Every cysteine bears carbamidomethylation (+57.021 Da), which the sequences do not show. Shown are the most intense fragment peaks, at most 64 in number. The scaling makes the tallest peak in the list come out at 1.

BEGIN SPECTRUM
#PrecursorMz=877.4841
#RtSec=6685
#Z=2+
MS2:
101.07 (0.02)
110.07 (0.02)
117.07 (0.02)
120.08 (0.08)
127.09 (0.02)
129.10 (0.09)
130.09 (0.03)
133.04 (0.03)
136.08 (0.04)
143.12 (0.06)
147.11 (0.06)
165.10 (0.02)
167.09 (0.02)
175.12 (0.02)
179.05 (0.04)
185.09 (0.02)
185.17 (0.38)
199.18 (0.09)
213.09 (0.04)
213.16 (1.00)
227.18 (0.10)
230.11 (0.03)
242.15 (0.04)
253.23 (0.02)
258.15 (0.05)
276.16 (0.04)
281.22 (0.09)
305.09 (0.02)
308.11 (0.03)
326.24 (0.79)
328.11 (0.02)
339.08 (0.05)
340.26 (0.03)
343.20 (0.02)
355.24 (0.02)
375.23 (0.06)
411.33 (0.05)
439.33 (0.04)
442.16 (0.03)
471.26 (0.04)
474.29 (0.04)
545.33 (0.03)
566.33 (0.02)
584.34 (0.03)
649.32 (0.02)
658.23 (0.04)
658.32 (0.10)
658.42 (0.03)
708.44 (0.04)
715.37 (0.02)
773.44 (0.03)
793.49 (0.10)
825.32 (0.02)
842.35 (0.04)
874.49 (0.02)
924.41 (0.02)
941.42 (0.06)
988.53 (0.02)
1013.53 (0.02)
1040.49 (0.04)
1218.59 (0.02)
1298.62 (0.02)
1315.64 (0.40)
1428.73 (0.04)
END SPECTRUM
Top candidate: VILLPDDNTDLAVVEK
Reliability: firm, 99%
Calculated monoisotopic mass: 1752.9509 Da
Mass error: +1.5 ppm
Matched intensity: 76%
Protein: Serpin B8 (SERPINB8, P50452)
Termini: one end was not made by the enzyme
Residues the ladder does not order: V1-I2
What each peak is: 129.10 y1-H2O | 130.09 y1-NH3 | 147.11 y1 | 185.09 internal-PD-CO | 185.17 a2 | 199.18 internal-IL-CO | 213.09 internal-PD | 213.16 b2 | 227.18 internal-IL | 258.15 y2-H2O | 276.16 y2 | 326.24 b3 | 328.11 internal-PDD | 340.26 internal-ILL | 375.23 y3 | 411.33 a4 | 439.33 b4 | 442.16 internal-PDDN | 474.29 y4 | 545.33 y5 | 649.32 y12-H2O++ | 658.23 internal-PDDNTD | 658.32 y12++ | 658.42 y6 | 773.44 y7 | 874.49 y8 | 988.53 y9 | 1218.59 y11 | 1298.62 y12-NH3 | 1315.64 y12 | 1428.73 y13

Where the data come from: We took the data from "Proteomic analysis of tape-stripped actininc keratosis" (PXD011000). Organism: Homo sapiens. The sample: material: skin stratum corneum (tape strip); clinical group: actinic keratosis lesion. Peptides were produced with trypsin as the protease. Precursors were fragmented using HCD; instrument: Q Exactive.